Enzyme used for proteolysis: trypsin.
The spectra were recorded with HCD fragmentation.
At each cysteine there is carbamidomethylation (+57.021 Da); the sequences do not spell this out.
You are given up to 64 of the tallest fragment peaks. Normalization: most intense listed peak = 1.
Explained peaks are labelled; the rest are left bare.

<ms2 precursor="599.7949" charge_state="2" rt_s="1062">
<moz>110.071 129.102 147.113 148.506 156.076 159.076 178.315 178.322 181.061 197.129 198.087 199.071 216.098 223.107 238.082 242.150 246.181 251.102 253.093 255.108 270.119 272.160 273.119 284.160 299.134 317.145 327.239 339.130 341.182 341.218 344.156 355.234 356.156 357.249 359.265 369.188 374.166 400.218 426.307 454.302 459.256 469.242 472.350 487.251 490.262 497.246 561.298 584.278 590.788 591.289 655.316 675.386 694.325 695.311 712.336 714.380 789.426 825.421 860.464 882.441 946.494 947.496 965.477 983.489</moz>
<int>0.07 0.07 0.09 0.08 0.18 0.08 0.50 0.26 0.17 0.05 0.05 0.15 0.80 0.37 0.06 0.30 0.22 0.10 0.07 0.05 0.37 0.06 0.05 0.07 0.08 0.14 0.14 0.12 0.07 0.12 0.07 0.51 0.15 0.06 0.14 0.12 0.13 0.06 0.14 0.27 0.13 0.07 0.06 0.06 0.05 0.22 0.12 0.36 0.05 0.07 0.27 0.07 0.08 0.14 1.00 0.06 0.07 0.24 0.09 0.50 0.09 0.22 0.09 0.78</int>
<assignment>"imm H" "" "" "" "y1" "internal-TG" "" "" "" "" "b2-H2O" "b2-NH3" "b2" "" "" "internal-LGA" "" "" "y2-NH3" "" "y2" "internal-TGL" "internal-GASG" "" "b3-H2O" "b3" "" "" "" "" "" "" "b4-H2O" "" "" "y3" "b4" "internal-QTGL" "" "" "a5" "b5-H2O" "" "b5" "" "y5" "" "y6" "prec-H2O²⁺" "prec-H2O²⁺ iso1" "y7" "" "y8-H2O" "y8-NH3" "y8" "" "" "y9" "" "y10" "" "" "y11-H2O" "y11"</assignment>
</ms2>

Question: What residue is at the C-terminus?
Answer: H = histidine.

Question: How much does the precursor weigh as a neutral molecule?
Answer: 1197.575 Da. Working: subtract the proton mass 1.00728 from the m/z, then multiply by 2.

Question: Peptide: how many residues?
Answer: Length: 13 residues.

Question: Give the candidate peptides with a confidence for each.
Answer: SQTGLGASGAVNH (confident)